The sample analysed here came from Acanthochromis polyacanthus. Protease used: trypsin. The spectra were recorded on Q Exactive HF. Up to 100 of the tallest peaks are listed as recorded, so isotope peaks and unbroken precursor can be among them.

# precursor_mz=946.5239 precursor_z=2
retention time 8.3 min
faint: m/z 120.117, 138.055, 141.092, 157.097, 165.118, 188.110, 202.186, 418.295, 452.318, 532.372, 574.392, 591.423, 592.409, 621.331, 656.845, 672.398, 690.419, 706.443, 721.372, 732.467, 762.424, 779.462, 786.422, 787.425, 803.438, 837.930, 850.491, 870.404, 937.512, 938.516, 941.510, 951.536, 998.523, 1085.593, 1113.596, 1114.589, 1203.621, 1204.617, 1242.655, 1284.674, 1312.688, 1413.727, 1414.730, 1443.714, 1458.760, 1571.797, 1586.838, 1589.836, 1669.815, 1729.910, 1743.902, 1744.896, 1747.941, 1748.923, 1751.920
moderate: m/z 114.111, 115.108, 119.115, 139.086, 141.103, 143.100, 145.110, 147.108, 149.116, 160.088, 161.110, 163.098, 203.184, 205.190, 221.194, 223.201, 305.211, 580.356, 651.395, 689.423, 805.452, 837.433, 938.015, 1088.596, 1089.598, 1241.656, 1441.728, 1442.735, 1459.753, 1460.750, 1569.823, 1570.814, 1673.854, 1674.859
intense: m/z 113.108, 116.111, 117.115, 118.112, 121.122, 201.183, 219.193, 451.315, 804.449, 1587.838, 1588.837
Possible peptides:
- [+304.2054]-LRDDHTAQAEK[+304.2054] [99%]
Modified residues: an iTRAQ 8-plex tag on the N-terminus and an iTRAQ 8-plex tag on K11 | Monoisotopic mass: 1891.0373 Da | Precursor mass error: -2.1 ppm | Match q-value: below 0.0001 | Source protein: Apolipoprotein A-I-1-like (A0A3Q1F658) | Position in protein: 97-107 | Taxon: Acanthochromis polyacanthus | Neutral mass: 1891.033 Da | Residues whose order the peaks leave open: none
Ions assigned: 113.108 tag reporter, 114.111 tag reporter, 115.108 tag reporter, 116.111 tag reporter, 117.115 tag reporter, 118.112 tag reporter, 119.115 tag reporter, 120.117 tag reporter, 121.122 tag reporter, 305.211 whole tag, 418.295 b1, 451.315 y1, 452.318 y1 M+1, 574.392 b2, 580.356 y2, 621.331 b8++, 651.395 y3, 656.845 b9++, 672.398 b3-NH3, 689.423 b3, 721.372 b10++, 762.424 y4-NH3, 779.462 y4, 787.425 b4-NH3, 804.449 b4, 805.452 b4 M+1, 850.491 y5, 937.512 p-H2O++, 938.015 p-NH3++, 938.516 p-NH3++ M+1, 941.510 b5, 951.536 y6, 1085.593 a7, 1088.596 y7, 1089.598 y7 M+1, 1113.596 b7, 1203.621 y8, 1204.617 y8 M+1, 1241.656 b8, 1242.655 b8 M+1, 1312.688 b9, 1413.727 a10, 1414.730 a10 M+1, 1441.728 b10, 1442.735 b10 M+1